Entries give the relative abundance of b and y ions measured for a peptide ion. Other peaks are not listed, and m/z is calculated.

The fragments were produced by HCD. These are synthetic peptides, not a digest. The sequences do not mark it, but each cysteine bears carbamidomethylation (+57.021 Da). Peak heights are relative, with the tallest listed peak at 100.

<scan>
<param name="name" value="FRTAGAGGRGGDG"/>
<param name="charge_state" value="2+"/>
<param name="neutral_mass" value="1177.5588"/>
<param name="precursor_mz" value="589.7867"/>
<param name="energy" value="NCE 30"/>
<mass_to_charge>191.066 304.177 305.109 405.224 437.736 466.246 476.262 494.757 518.232 533.283 552.271 575.253 604.320 646.290 661.342 703.312 718.363 774.349 875.397</mass_to_charge>
<ab>1.8 6.4 1.4 1.4 11.6 0.9 2.3 1.4 1.0 1.6 100.0 4.5 2.7 2.5 1.5 7.7 2.6 5.6 19.0</ab>
<label>"y2" "b2" "y4" "b3" "b9++" "b10++" "b4" "b11++" "y6" "b5" "b12++" "y7" "b6" "y8" "b7" "y9" "b8" "y10" "y11"</label>
</scan>

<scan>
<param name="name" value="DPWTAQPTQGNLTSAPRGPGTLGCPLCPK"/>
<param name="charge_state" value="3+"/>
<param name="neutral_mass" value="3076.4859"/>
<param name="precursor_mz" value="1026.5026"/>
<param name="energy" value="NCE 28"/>
<mass_to_charge>147.113 213.087 244.166 399.166 404.196 500.214 571.251 614.333 699.310 755.387 774.364 790.905 831.385 834.421 884.945 944.469 988.485 998.509 1027.020 1091.049 1124.061 1141.573 1190.099 1199.591 1254.128 1256.613 1289.647 1340.171 1509.766 1667.836 1768.883</mass_to_charge>
<ab>3.7 14.5 19.9 24.3 13.0 21.9 16.8 16.4 20.6 6.1 1.9 4.1 3.5 4.0 5.5 3.3 5.8 4.8 48.1 6.6 2.2 7.6 100.0 2.1 8.1 3.2 14.1 9.3 7.1 2.6 2.5</ab>
<label>"y1" "b2" "y2" "b3" "y3" "b4" "b5" "y5" "b6" "y14++" "y6" "y15++" "y7" "y16++" "y17++" "y8" "b19++" "y19++" "y20++" "y21++" "b22++" "y22++" "y23++" "y11" "y24++" "y12" "y25++" "y26++" "y14" "y16" "y17"</label>
</scan>

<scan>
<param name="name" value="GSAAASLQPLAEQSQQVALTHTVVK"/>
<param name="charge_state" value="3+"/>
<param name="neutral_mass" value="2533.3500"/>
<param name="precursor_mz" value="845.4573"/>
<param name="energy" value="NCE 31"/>
<mass_to_charge>145.061 147.113 173.128 216.098 246.181 287.135 345.250 358.172 445.204 446.297 558.288 583.356 684.404 686.347 784.426 797.488 819.944 868.525 925.013 967.594 989.042 1045.584 1089.100 1095.652 1124.618 1223.711 1310.743 1438.801 1567.844 1638.881 1849.018</mass_to_charge>
<ab>3.8 9.8 8.0 26.0 9.8 27.2 8.0 14.8 8.8 12.3 5.3 16.8 25.4 6.1 6.5 18.0 11.1 37.7 100.0 21.3 7.3 4.2 9.5 10.6 5.5 10.1 25.2 12.4 13.0 5.6 9.7</ab>
<label>"b2" "y1" "y3++" "b3" "y2" "b4" "y3" "b5" "b6" "y4" "b7" "y5" "y6" "b8" "y14++" "y7" "y15++" "y8" "y17++" "y9" "y18++" "y19++" "y20++" "y10" "y21++" "y11" "y12" "y13" "y14" "y15" "y17"</label>
</scan>

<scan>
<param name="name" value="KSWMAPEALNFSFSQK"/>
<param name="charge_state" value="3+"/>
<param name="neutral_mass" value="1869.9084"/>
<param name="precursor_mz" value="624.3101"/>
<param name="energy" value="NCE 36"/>
<mass_to_charge>147.113 216.134 275.171 351.176 362.203 509.272 533.254 596.304 604.291 743.372 830.387 857.415 901.424 970.499</mass_to_charge>
<ab>45.8 11.4 9.7 7.3 72.2 51.9 13.5 100.0 99.5 58.9 94.4 85.2 90.8 10.8</ab>
<label>"y1" "b2" "y2" "b6++" "y3" "y4" "b4" "y5" "b5" "y6" "b7" "y7" "b8" "y8"</label>
</scan>

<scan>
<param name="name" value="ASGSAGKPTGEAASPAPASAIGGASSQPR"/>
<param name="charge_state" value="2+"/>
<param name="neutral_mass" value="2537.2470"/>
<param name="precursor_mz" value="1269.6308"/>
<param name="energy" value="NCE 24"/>
<mass_to_charge>272.172 374.167 431.188 559.283 574.294 759.374 814.405 1083.051 1085.522 1118.569 1172.554 1190.596 1198.617 1234.112 1269.607 1269.655 1340.644 1366.707 1453.739 1595.814 1666.803 1781.878 1979.978</mass_to_charge>
<ab>0.2 0.1 0.2 0.9 0.1 0.3 0.1 0.4 0.6 0.3 0.4 0.3 0.7 0.1 100.0 100.0 0.3 0.9 0.5 0.3 0.2 0.1 0.8</ab>
<label>"y2" "b5" "b6" "b7" "y5" "y8" "b10" "y24++" "b13" "y25++" "b14" "y27++" "y13" "y28++" "b15" "y14" "b16" "y15" "y16" "y18" "b20" "y20" "y22"</label>
</scan>

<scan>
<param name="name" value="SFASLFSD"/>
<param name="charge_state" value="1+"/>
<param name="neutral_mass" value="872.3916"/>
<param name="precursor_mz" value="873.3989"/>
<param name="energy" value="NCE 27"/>
<mass_to_charge>221.077 235.108 306.145 368.145 393.177 481.229 506.261 568.261 653.329</mass_to_charge>
<ab>19.8 58.5 43.1 56.8 78.3 31.5 100.0 23.5 49.4</ab>
<label>"y2" "b2" "b3" "y3" "b4" "y4" "b5" "y5" "b6"</label>
</scan>

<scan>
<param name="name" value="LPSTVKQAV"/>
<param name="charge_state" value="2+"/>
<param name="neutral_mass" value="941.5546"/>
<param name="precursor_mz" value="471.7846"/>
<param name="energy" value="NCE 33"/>
<mass_to_charge>118.086 189.123 211.144 298.176 317.182 399.224 413.245 415.243 445.277 498.292 626.387 645.393 732.425 754.446 825.483 829.478</mass_to_charge>
<ab>19.4 13.5 19.1 2.9 7.9 1.1 1.8 100.0 30.4 4.0 3.1 24.1 54.8 2.6 3.3 19.0</ab>
<label>"y1" "y2" "b2" "b3" "y3" "b4" "b8++" "y8++" "y4" "b5" "b6" "y6" "y7" "b7" "b8" "y8"</label>
</scan>

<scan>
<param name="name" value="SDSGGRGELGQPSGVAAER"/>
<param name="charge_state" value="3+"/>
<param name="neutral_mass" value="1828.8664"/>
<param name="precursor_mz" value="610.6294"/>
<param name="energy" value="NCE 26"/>
<mass_to_charge>175.119 203.066 290.098 304.162 345.182 347.120 373.657 375.199 393.709 430.199 446.236 457.738 458.710 522.739 542.791 545.304 560.242 571.265 602.326 614.781 617.264 643.292 689.358 692.826 742.384 746.306 770.895 786.410 814.411 859.390 914.469 916.412 971.490 1044.470</mass_to_charge>
<ab>1.9 10.9 2.0 0.7 0.3 0.2 1.1 3.3 100.0 5.1 12.9 1.1 5.4 22.5 0.2 3.5 1.2 2.4 18.1 2.4 0.3 1.5 13.5 1.6 1.2 7.8 4.2 88.7 12.2 10.3 0.9 12.4 1.4 44.8</ab>
<label>"y1" "b2" "b3" "y2" "y7++" "b4" "b8++" "y3" "y8++" "b9++" "y4" "y9++" "b10++" "b11++" "y11++" "y5" "b6" "b12++" "y6" "b13++" "b7" "b14++" "y7" "b15++" "y15++" "b8" "y16++" "y8" "y17++" "b9" "y9" "b10" "y10" "b11"</label>
</scan>

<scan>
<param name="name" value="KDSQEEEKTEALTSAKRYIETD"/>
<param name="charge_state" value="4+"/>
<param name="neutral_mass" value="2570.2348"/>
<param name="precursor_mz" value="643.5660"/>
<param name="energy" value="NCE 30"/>
<mass_to_charge>134.045 235.092 244.129 331.161 364.135 459.220 462.743 497.239 498.261 533.274 538.249 541.777 575.972 588.262 592.301 602.770 618.986 638.289 644.660 648.843 662.000 684.362 694.831 699.015 705.015 717.305 736.710 745.354 747.701 748.883 776.712 779.724 796.384 799.407 813.406 815.054 846.348 863.455 924.479 927.976 992.497 995.516 1057.018 1082.548 1183.595</mass_to_charge>
<ab>95.9 100.0 16.0 4.8 8.9 6.9 5.0 6.0 10.3 7.0 15.8 21.3 11.0 25.4 18.0 11.7 42.3 38.8 20.5 9.1 7.8 34.8 26.5 9.8 7.3 29.5 24.2 10.3 7.2 43.2 46.8 55.5 14.8 89.0 18.6 99.4 33.0 20.8 12.2 10.6 7.4 9.9 8.5 14.7 11.2</ab>
<label>"y1" "y2" "b2" "b3" "y3" "b4" "y7++" "b13+++" "y8++" "y14+++" "b9++" "y9++" "y15+++" "b5" "y10++" "b10++" "y16+++" "b11++" "b17+++" "y11++" "y17+++" "y12++" "b12++" "b18+++" "y18+++" "b6" "b19+++" "b13++" "y19+++" "y13++" "y20+++" "b20+++" "y6" "y14++" "b21+++" "y21+++" "b7" "y15++" "y7" "y16++" "y17++" "y8" "y18++" "y9" "y10"</label>
</scan>

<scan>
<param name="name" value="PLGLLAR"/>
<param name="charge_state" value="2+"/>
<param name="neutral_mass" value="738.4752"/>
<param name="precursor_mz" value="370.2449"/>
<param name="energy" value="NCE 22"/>
<mass_to_charge>175.119 211.144 246.156 268.166 321.719 359.240 381.250 472.324 494.334 529.346 642.430</mass_to_charge>
<ab>2.5 21.7 2.0 4.6 0.9 7.0 2.0 3.7 0.4 100.0 42.6</ab>
<label>"y1" "b2" "y2" "b3" "y6++" "y3" "b4" "y4" "b5" "y5" "y6"</label>
</scan>

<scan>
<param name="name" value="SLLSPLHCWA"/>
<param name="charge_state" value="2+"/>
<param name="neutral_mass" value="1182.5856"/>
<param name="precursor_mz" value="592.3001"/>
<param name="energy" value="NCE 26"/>
<mass_to_charge>201.123 314.207 392.184 401.239 435.700 492.242 573.224 783.361 870.393 983.477</mass_to_charge>
<ab>97.8 29.0 26.6 16.8 5.2 27.8 18.0 97.7 100.0 74.3</ab>
<label>"b2" "b3" "y6++" "b4" "y7++" "y8++" "y4" "y6" "y7" "y8"</label>
</scan>

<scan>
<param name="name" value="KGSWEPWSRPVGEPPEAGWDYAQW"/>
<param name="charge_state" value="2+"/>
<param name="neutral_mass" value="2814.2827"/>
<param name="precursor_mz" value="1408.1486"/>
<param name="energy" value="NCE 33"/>
<mass_to_charge>186.124 205.097 273.156 333.156 404.193 459.235 567.256 588.278 685.330 797.394 871.410 910.442 945.960 958.442 974.471 996.421 1067.511 1114.543 1125.024 1206.556 1222.516 1242.074 1306.104 1310.664 1315.590 1319.569 1367.686 1496.728</mass_to_charge>
<ab>3.1 3.0 9.2 32.1 8.9 19.4 5.7 100.0 5.4 2.8 12.9 16.3 7.7 8.3 9.6 3.0 17.6 27.8 56.0 23.9 5.6 33.2 26.0 12.1 5.4 49.0 4.1 29.8</ab>
<label>"b2" "y1" "b3" "y2" "y3" "b4" "y4" "b5" "b6" "b14++" "b7" "b16++" "b17++" "b8" "b18++" "y8" "b19++" "b9" "b20++" "b21++" "y10" "b22++" "b23++" "b11" "y22++" "y11" "b12" "b13"</label>
</scan>

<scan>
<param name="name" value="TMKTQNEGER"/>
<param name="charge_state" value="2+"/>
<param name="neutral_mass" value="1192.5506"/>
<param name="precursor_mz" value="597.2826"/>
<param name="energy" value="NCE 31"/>
<mass_to_charge>175.119 233.095 361.183 361.190 462.238 481.239 490.226 546.759 590.297 604.269 732.327 833.375 833.382 961.470</mass_to_charge>
<ab>12.0 11.0 18.5 18.5 7.4 89.9 5.7 20.5 12.0 13.7 30.2 100.0 100.0 51.8</ab>
<label>"y1" "b2" "y3" "b3" "b4" "y8++" "y4" "y9++" "b5" "y5" "y6" "y7" "b7" "y8"</label>
</scan>